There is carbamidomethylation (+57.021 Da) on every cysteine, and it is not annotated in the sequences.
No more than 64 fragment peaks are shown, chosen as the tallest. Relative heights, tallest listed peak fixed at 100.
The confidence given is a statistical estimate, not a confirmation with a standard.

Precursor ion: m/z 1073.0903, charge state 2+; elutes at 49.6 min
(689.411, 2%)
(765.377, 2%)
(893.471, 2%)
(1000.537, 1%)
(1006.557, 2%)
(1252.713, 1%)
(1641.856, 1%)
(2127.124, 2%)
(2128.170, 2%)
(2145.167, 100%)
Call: VSDKTAYKIYSSIGQLIMK, probability 0.90
Modified residues: none
Chemical formula: C97H161N23O29S
Calculated monoisotopic mass: 2144.1551 Da
Cleavages seen: 5 of 18
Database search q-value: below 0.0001
From protein: T9SS C-terminal target domain-containing protein (D1632_17430, A0A3M7L5T4)
Taxon: Chryseobacterium nematophagum
Neutral mass: 2144.166 Da
Peaks accounted for:
* 2145.167 = precursor
* 893.471 = b8
* 765.377 = b7
* 689.411 = y6
* 1006.557 = b9
* 1641.856 = b15
* 1252.713 = y11

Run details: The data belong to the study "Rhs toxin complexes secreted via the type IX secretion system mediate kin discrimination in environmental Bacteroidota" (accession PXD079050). Material from Chryseobacterium nematophagum was analysed. Conditions of this sample: material: culture supernatant (secreted proteins); genotype: wild type; time: overnight culture; extract: TCA precipitation. Digested with trypsin. Instrument used: timsTOF HT.